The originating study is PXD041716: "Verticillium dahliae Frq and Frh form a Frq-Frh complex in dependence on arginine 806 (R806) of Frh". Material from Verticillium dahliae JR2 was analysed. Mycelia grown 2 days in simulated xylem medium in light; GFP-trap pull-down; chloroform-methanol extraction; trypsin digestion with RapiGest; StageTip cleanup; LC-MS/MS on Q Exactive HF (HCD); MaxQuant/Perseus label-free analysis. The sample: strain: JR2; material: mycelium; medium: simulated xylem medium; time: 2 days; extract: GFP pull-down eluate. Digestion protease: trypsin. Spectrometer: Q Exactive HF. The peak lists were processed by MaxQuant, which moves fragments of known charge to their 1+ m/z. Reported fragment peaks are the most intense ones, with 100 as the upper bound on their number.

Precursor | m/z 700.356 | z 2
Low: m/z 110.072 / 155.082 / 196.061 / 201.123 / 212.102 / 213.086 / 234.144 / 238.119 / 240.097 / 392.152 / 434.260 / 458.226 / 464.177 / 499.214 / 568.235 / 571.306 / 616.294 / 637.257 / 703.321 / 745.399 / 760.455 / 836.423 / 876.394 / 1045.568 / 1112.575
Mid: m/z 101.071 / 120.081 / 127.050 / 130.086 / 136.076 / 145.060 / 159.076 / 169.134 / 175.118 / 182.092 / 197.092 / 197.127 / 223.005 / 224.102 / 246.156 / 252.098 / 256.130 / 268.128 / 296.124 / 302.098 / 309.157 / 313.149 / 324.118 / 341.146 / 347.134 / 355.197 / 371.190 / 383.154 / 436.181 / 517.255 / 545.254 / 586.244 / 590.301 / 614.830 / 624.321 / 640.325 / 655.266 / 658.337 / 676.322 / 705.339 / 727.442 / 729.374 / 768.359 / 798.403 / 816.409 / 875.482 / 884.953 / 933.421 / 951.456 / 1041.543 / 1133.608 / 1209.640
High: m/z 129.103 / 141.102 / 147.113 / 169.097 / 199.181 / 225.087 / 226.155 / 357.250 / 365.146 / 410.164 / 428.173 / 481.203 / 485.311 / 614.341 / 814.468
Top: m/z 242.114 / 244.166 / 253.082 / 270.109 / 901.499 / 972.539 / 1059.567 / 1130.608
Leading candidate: (cam)-DPASASSLEQLPK (prob. 45%); else D(cam)PASASSLEQLPK (prob. 20%); else none of these (prob. 35%)
Positional isomers that this scan does not fully resolve.
What each peak is, taking the likeliest candidate: immonium Q = 101.071, y1-H2O = 129.103, y1-NH3 = 130.086, internal-PA-CO = 141.102, a1 = 145.060, y1 = 147.113, internal-AS = 159.076, internal-PA = 169.097, internal-SL = 201.123, y2-H2O = 226.155, internal-PAS-H2O = 238.119, a2 = 242.114, y2 = 244.166, b2-H2O = 252.098, internal-PAS = 256.130, b2 = 270.109, a3 = 313.149, b3 = 341.146, y3 = 357.250, internal-LEQ = 371.190, b4-H2O = 410.164, b4 = 428.173, internal-SLEQ = 458.226, b5-H2O = 481.203, y4 = 485.311, b5 = 499.214, b6-H2O = 568.235, b6 = 586.244, b7-H2O = 655.266, y6 = 727.442, b8-H2O = 768.359, y7 = 814.468, y8 = 901.499, y9 = 972.539, y10 = 1059.567, y11 = 1130.608, y12-H2O = 1209.640